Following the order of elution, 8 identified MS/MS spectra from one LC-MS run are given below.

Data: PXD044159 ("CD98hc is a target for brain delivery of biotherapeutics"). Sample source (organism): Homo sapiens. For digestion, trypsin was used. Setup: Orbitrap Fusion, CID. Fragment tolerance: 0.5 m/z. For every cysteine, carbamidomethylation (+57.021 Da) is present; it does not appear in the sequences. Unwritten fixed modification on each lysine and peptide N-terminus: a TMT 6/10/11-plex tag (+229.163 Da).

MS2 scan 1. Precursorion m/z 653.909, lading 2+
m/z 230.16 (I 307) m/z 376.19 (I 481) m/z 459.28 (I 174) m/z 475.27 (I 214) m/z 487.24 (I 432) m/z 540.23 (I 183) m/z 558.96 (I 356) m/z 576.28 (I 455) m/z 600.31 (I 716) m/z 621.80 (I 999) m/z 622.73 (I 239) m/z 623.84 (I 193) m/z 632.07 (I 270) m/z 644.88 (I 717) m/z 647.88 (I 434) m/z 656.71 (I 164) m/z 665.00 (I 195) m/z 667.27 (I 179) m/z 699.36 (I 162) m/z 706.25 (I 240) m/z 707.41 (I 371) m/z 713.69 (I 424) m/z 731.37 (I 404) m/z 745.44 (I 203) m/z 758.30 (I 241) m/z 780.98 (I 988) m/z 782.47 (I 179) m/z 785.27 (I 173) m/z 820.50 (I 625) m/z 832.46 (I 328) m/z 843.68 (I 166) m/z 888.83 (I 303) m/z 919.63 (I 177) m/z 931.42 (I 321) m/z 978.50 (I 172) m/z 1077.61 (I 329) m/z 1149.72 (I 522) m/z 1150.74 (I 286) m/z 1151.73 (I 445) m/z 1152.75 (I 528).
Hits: {"GSTFLPVK": 0.90}
From protein: Platelet-derived growth factor receptor alpha (PDGFRA, P16234) | Organism: Homo sapiens
Assignments: {"p-H2O²⁺": 644.88, "y1": 376.19, "y5": 832.46, "b7": 931.42, "y2 or b3": 475.27}

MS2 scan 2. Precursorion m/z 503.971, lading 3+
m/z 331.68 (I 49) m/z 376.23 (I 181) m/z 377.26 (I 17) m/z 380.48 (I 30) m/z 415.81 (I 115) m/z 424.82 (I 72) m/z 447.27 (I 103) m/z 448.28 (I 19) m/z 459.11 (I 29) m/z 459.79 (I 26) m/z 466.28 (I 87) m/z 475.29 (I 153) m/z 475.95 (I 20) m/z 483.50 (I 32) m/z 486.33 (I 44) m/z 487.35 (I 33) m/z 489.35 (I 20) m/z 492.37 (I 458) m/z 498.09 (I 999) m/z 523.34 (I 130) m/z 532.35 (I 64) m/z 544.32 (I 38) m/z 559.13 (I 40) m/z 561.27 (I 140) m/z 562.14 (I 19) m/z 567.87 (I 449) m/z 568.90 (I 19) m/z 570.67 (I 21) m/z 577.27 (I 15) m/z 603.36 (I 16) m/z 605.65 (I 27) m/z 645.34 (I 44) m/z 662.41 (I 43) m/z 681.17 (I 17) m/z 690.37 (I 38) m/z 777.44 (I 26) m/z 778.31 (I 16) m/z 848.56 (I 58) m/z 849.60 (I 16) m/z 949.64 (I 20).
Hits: {"FVTLSATNAK": 0.99}
From protein: ATPase WRNIP1 (WRNIP1, Q96S55) | Organism: Homo sapiens
Assignments: {"p-H2O³⁺": 498.09, "y1": 376.23, "b7²⁺": 475.29, "y3": 561.27, "b8-H2O²⁺": 523.34, "b6-H2O²⁺": 415.81, "y2": 447.27, "b7-H2O²⁺": 466.28, "b6²⁺": 424.82, "b8²⁺": 532.35, "b6": 848.56, "y4²⁺": 331.68, "y4-NH3": 645.34, "b4": 690.37, "y3-NH3": 544.32, "b5": 777.44, "b7": 949.64, "y3 13C": 562.14, "b5 13C": 778.31, "b6 13C": 849.60, "b3": 577.27}

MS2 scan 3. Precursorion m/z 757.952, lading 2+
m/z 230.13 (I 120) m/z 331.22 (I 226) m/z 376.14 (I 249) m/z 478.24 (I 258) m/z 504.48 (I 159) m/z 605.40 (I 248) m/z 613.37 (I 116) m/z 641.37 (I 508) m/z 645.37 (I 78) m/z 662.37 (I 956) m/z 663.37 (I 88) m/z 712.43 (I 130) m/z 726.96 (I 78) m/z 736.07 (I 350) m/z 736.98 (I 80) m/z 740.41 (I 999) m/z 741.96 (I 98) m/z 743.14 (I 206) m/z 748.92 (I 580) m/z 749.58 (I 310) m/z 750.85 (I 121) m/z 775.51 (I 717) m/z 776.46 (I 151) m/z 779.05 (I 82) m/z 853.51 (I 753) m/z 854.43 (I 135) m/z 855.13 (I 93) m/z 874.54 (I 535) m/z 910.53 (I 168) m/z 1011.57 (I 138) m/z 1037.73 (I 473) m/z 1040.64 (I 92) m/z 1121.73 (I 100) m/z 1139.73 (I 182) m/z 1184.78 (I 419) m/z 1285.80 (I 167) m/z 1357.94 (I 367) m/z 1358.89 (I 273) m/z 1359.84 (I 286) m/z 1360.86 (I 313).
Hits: {"TFYVIGTQK": 0.99}
From protein: FERM domain-containing protein 3 (FRMD3, A2A2Y4) | Organism: Homo sapiens
Assignments: {"b4": 740.41, "y4": 662.37, "b5": 853.51, "y5": 775.51, "p-H2O²⁺": 748.92, "y6": 874.54, "b3": 641.37, "y7": 1037.73, "y8": 1184.78, "b2": 478.24, "y1": 376.14, "y3": 605.40, "b1": 331.22, "b8": 1139.73, "b6": 910.53, "y2": 504.48, "y5 13C": 776.46, "b7": 1011.57, "b5 13C": 854.43, "a4": 712.43, "a3": 613.37, "b8-H2O": 1121.73, "y4 13C": 663.37, "y4-NH3": 645.37}

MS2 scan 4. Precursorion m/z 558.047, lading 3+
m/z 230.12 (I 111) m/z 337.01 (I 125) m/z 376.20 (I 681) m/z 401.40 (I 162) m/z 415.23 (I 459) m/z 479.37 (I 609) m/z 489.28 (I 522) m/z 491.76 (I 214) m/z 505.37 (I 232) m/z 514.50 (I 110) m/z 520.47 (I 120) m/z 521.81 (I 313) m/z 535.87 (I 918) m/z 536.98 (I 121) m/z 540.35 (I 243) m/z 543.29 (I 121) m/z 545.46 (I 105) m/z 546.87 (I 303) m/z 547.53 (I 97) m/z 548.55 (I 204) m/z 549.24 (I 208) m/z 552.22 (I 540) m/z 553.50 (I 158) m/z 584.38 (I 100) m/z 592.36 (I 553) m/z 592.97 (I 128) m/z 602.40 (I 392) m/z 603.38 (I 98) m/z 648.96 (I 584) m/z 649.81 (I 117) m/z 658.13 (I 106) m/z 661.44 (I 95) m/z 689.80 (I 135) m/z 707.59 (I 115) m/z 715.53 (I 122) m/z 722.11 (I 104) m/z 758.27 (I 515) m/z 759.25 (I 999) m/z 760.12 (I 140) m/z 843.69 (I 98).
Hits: {"KLEQLLIK": 0.99}
From protein: ZZ-type zinc finger-containing protein 3 (ZZZ3, Q8IYH5) | Organism: Homo sapiens
Assignments: {"b5²⁺": 535.87, "y1": 376.20, "b4²⁺": 479.37, "b7²⁺": 648.96, "b6²⁺": 592.36, "p-H2O³⁺": 552.22, "y2": 489.28, "b3²⁺": 415.23, "y3": 602.40, "y4": 715.53, "y7²⁺": 543.29, "y3-H2O": 584.38, "y3 13C": 603.38, "y5": 843.69}

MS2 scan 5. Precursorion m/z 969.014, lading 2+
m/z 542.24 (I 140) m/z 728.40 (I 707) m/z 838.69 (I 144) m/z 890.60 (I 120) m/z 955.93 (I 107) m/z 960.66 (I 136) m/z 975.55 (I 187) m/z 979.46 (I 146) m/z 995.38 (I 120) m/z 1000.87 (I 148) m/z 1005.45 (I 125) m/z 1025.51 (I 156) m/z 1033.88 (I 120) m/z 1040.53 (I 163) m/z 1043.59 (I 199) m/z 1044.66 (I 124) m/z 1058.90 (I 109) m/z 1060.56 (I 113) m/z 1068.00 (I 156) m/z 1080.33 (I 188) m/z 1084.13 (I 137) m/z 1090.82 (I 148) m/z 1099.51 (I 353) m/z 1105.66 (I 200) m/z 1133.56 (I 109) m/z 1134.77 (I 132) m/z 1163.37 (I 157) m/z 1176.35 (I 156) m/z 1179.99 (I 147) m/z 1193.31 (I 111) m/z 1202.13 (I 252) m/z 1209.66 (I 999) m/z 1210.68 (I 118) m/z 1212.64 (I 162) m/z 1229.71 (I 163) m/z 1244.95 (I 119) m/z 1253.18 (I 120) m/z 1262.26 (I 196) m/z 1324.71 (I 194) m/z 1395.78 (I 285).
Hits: {"AQLADSFHLQQFFR": 0.90}
From protein: Spectrin alpha chain, non-erythrocytic 1 (SPTAN1, Q13813) | Organism: Homo sapiens
Assignments: {"y9": 1209.66, "b5": 728.40, "b8": 1099.51, "y11": 1395.78, "y8-NH3": 1105.66, "y10": 1324.71, "y7": 975.55, "b9": 1212.64, "y6": 838.69, "b3": 542.24, "y9 13C": 1210.68}

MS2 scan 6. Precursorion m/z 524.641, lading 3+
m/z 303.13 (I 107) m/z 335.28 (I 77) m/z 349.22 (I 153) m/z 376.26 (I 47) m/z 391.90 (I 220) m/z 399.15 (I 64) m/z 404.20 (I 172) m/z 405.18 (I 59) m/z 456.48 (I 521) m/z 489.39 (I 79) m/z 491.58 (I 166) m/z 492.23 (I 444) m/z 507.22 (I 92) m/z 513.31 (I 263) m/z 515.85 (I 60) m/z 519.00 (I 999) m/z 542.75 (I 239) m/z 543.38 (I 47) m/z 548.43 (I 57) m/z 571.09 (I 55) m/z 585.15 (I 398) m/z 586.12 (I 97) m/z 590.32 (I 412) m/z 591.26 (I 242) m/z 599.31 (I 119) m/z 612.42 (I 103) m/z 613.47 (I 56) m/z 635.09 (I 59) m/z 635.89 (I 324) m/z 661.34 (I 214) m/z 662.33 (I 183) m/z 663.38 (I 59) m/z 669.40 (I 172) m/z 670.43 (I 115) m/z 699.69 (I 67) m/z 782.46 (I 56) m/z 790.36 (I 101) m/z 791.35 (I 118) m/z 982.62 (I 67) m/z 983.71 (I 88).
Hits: {"VALVGLEAWTQR": 0.99}
From protein: Disintegrin and metalloproteinase domain-containing protein 15 (ADAM15, Q13444) | Organism: Homo sapiens
Assignments: {"p-H2O³⁺": 519.00, "b7²⁺": 456.48, "b8²⁺": 492.23, "y4": 590.32, "b9²⁺": 585.15, "b3": 513.31, "b6²⁺": 391.90, "y5": 661.34, "b5": 669.40, "y3": 404.20, "y2": 303.13, "b4": 612.42, "y6": 790.36, "b8": 982.62, "y3 13C": 405.18, "b6": 782.46}

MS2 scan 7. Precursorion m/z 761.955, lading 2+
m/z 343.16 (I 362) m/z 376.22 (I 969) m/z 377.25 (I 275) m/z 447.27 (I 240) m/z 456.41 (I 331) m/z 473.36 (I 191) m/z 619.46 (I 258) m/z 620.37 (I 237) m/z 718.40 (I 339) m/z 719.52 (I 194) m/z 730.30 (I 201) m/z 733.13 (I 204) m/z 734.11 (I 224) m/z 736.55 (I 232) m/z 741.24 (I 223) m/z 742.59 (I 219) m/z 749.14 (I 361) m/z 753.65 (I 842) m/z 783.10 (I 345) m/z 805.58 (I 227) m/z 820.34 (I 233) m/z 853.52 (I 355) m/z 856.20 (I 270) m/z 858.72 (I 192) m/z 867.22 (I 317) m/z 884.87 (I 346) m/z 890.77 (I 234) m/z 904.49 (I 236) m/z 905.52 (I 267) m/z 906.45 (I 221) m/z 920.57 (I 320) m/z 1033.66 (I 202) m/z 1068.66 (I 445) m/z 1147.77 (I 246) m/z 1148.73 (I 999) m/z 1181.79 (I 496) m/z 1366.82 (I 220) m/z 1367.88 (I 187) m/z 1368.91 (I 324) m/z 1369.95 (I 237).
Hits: {"LLYWNLDK": 0.98}
From protein: Laminin subunit alpha-3 (LAMA3, Q16787) | Organism: Homo sapiens
Assignments: {"y1": 376.22, "b1": 343.16, "y4": 718.40, "b2": 456.41, "y1 13C": 377.25, "b3": 619.46, "b7": 1147.77, "y5": 904.49, "b4": 805.58, "y4 13C": 719.52, "y2-H2O": 473.36}

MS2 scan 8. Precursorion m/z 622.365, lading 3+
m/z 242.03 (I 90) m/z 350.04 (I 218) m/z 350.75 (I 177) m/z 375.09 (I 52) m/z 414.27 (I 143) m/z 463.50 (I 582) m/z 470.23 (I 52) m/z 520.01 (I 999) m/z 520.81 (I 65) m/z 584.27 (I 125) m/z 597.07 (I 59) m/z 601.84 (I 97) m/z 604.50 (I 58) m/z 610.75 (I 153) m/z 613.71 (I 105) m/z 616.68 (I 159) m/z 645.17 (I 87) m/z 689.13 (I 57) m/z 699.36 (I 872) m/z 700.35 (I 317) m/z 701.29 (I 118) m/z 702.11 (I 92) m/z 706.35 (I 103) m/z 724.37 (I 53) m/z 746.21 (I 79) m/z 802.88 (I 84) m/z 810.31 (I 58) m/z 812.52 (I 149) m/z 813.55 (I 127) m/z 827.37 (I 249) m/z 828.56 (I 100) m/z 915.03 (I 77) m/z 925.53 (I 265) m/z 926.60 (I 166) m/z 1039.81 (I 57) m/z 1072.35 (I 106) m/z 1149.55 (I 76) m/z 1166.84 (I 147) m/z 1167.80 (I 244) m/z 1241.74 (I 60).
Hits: {"QLLLDILQPQQNGR": 0.90}
From protein: Phosphorylase b kinase regulatory subunit beta (PHKB, Q93100) | Organism: Homo sapiens
Assignments: {"b7²⁺": 520.01, "y6": 699.36, "b6²⁺": 463.50, "y6 13C": 700.35, "b6": 925.53, "y7": 827.37, "b6 13C": 926.60, "p-H2O³⁺": 616.68, "b5": 812.52, "b8": 1166.84, "y7²⁺": 414.27, "b3 or y5-H2O": 584.27, "y7 13C": 828.56, "y7-NH3": 810.31}